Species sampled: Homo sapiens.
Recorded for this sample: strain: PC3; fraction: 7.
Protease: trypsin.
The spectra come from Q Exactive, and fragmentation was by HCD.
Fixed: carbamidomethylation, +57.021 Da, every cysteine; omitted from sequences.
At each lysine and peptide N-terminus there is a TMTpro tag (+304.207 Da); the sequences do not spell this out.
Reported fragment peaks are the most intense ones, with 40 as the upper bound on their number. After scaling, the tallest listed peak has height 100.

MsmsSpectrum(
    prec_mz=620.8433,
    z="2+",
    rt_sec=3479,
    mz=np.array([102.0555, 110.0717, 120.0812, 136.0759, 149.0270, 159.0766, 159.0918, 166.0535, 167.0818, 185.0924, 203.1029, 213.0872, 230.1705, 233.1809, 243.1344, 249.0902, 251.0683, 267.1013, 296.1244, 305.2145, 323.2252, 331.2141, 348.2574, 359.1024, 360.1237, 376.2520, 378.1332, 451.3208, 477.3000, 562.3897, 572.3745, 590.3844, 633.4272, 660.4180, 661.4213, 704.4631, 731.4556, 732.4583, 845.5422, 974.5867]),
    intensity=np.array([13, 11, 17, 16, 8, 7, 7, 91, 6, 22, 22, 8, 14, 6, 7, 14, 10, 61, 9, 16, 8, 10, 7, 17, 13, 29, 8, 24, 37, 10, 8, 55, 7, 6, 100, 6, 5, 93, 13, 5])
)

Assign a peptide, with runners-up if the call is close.
ATLAALETM[Oxidation] - very high, 99%

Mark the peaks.
y1: 166.0535
y2: 267.1013
b1: 376.2520
b2: 477.3000
b3: 590.3844
b4: 661.4213
b5: 732.4583
b6: 845.5422
b7: 974.5867
y2-CH4SO: 203.1029
y2-H2O: 249.0902
y3-H2O: 378.1332
b3-H2O: 572.3745
a1: 348.2574
a3: 562.3897
a4: 633.4272
a5: 704.4631
internal-LE: 243.1344
imm(E): 102.0555
cleaved tag: 305.2145

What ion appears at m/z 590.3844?
For m/z 590.3844, the assignment is b3: the first 3 residues (ATL), charge 1+.